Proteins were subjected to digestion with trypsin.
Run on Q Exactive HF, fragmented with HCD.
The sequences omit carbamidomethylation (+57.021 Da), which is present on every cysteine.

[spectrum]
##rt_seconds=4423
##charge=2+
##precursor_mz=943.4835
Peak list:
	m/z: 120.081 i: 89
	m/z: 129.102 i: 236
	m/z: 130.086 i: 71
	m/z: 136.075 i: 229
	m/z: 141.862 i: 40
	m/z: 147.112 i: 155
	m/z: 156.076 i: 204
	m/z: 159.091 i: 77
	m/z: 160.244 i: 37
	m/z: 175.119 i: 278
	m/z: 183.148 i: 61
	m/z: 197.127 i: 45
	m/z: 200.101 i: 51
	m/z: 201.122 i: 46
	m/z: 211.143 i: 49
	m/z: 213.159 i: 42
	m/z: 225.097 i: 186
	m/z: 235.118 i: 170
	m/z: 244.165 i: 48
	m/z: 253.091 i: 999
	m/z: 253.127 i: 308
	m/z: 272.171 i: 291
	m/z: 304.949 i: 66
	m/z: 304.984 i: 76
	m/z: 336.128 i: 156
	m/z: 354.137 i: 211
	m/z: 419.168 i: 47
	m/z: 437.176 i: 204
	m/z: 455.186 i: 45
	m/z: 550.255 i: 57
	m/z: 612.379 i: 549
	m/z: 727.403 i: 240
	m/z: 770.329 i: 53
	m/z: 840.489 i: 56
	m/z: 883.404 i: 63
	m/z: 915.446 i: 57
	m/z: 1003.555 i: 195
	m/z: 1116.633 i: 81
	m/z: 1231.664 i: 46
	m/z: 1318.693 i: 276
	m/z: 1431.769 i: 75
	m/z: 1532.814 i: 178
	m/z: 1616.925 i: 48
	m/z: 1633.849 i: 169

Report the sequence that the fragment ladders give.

Neutral mass 1884.952 Da (precursor m/z 943.4835, 2+).

y ions, from the C-terminus, starting at water plus a proton (19.018):
y1 175.119: +156.101 = R
y2 272.171: +97.052 = P
y? 612.379: +340.208 = an unread stretch
y? 727.403: +115.024 = a mass that would fit D
y? 840.489: +113.086 = L/I
y? 1003.555: +163.066 = Y
y? 1116.633: +113.078 = L/I
y? 1231.664: +115.031 = D
y? 1318.693: +87.029 = S
y? 1431.769: +113.076 = L/I
y? 1532.814: +101.045 = T
y? 1633.849: +101.035 = T
Gap from the last y ion to MH+: 252.11 = an unread stretch

With a proton (1.007) as the starting point, the b ladder from the N-terminus reads:
b2 253.091: +252.084 = a gap that may be D + H (this step gives no order)
b3 354.137: +101.046 = T
b4 455.186: +101.049 = T
b? 770.329: +315.143 = an unread stretch
b? 883.404: +113.075 = L/I

From these steps alone: (252.084 Da)TTLSDLYL(115.024 Da)(340.208 Da)PR. L is written for L/I.

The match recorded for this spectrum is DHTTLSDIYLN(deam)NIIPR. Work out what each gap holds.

252.084 Da is DH, whose residues add up to 252.086.
115.024 Da is N(deam), whose residues add up to 115.027.
340.208 Da is NII, whose residues add up to 340.211.
The peptide's calculated mass is 1884.958 Da.

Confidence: 0.95
Marked peaks: imm Y (136.075) | y1 (175.119) | int IP-CO (183.148) | int LS (201.122) | int IP (211.143) | a2 (225.097) | b2 (253.091) | y2 (272.171) | b3-H2O (336.128) | b3 (354.137) | b4-H2O (437.176) | b4 (455.186) | b5-H2O (550.255) | y5 (612.379) | y6 (727.403) | b7 (770.329) | y7 (840.489) | b8 (883.404) | y8 (1003.555) | y9 (1116.633) | y10 (1231.664) | y11 (1318.693) | y12 (1431.769) | y13 (1532.814) | y14 (1633.849)